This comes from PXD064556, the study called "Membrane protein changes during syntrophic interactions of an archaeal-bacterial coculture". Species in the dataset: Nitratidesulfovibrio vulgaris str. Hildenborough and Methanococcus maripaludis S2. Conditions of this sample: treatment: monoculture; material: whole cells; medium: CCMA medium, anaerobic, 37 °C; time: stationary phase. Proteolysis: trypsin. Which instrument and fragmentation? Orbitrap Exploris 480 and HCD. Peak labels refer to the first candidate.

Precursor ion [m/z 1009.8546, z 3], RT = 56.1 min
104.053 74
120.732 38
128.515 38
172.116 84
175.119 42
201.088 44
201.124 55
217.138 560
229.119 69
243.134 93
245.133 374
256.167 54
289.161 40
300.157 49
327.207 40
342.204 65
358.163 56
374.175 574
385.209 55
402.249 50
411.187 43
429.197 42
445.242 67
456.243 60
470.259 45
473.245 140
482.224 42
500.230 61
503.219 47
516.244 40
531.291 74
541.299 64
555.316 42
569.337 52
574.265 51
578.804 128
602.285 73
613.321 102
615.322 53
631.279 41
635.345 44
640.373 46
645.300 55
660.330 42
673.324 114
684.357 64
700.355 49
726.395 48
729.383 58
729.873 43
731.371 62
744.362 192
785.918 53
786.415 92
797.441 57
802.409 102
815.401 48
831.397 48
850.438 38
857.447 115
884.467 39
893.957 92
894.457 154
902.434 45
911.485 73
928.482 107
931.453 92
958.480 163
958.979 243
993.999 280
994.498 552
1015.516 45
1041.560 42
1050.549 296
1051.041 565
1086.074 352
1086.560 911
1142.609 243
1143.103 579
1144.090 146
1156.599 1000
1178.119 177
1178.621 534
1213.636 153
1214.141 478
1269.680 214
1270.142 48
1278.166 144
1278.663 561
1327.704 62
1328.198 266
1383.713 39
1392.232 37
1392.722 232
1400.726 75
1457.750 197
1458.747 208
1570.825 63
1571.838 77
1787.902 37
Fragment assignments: Imm-M (104.053), y1 (175.119), int EA (201.088), int EV-CO (201.124), a2 (217.138), int EV (229.119), int LE (243.134), b2 (245.133), int AAL (256.167), y2 (289.161), int VEA (300.157), int AALA (327.207), int LEV (342.204), int EVE (358.163), b3 (374.175), int EAAL (385.209), y3 (402.249), int EVEA (429.197), b4 (473.245), y4 (531.291), y10++ (578.804), b5 (602.285), y11++ (635.345), y5 (660.330), b6 (673.324), y13++ (729.383), y6 (731.371), b7 (744.362), y14++ (785.918), y14++ isotope (786.415), y7 (802.409), y15++ (850.438), b8 (857.447), y16++ (893.957), y16++ isotope (894.457), b9 (928.482), y8 (931.453), y17++ (958.480), y17++ isotope (958.979), y18++ (993.999), y18++ isotope (994.498), b10 (1041.560), y19++ (1050.549), y19++ isotope (1051.041), y21++ (1142.609), y21++ isotope (1143.103), y10 (1156.599), y22++ (1178.119), y23++ (1213.636), y11 (1269.680), y24++ (1278.166), y25++ (1327.704), y12-NH3 (1383.713), y26++ (1392.232), y12 (1400.726), y13 (1457.750), y13 isotope (1458.747), b15 (1570.825), b15 isotope (1571.838)
Potential peptides: {"MLEVEAALALAESELGMIPKEAAEEINR": "99%"}
Modified residues: none
Chemical formula: C130H219N33O45S2
Calculated monoisotopic mass: 3026.5304 Da
Mass error: +3.8 ppm
Explained intensity: 65%
Backbone bonds with an ion: 25 of 27
Measured neutral mass: 3026.542 Da